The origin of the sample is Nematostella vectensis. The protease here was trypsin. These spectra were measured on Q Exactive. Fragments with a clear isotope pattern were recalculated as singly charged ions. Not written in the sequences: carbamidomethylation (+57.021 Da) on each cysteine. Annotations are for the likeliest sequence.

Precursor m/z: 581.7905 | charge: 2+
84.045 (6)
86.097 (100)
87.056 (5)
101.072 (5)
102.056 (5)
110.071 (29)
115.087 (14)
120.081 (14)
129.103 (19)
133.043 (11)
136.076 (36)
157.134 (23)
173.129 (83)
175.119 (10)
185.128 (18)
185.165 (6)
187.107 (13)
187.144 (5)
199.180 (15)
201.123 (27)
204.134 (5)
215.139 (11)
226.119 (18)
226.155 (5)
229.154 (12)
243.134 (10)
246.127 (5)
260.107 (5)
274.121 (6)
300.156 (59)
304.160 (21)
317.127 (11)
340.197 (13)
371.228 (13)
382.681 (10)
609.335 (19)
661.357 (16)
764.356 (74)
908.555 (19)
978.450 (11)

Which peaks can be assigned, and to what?
175.119  y(1)
304.160  y(2)
764.356  y(6)
382.681  y(6) 2+
978.450  y(8)
185.128  b(2)
300.156  b(3)
157.134  a(2)
84.045  E-H2O immonium
86.097  L/I immonium
102.056  E immonium
120.081  F immonium

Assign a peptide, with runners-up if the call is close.
1) LADVPFTDER [0.99]

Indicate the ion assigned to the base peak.
That peak, m/z 86.097, is L/I immonium: the immonium ion of leucine or isoleucine.